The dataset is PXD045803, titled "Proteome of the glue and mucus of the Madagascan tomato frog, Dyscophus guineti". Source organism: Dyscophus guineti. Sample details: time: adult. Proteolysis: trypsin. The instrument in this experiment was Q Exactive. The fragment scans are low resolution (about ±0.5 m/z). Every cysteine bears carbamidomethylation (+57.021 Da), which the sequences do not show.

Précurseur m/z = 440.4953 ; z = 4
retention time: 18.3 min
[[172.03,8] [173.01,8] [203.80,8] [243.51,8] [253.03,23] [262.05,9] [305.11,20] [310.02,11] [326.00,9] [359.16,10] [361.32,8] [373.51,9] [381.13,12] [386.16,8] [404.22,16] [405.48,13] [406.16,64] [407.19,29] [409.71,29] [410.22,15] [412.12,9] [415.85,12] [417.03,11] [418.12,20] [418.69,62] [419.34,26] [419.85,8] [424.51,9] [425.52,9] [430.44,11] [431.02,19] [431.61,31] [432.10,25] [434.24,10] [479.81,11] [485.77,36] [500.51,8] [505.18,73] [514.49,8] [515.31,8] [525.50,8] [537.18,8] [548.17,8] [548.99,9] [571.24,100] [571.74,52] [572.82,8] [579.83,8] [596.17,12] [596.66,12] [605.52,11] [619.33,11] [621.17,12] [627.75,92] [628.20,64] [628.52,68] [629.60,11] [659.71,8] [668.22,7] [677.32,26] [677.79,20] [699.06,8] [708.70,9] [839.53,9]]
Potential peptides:
#1 NNKEPSKTELLVTGTK, 0.99
PTMs: none
Chemical formula: C75H131N21O27
Precursor error: -0.1 ppm
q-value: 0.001
Source protein: PRIT domain-containing protein (A0AAU7BBB6)
Neutral mass: 1757.952 Da
Order not shown by the fragments: N1-E4, P5-T8, E9-L10, G14-K16
Ions assigned: 243.51 -> b(4) 2+ | 305.11 -> y(3) | 406.16 -> y(4) | 431.02 -> y(8) 2+ | 485.77 -> b(13) 3+ | 505.18 -> y(5) | 571.24 -> b(10) 2+ | 627.75 -> b(11) 2+ | 668.22 -> b(12)-H2O 2+ | 677.32 -> b(12) 2+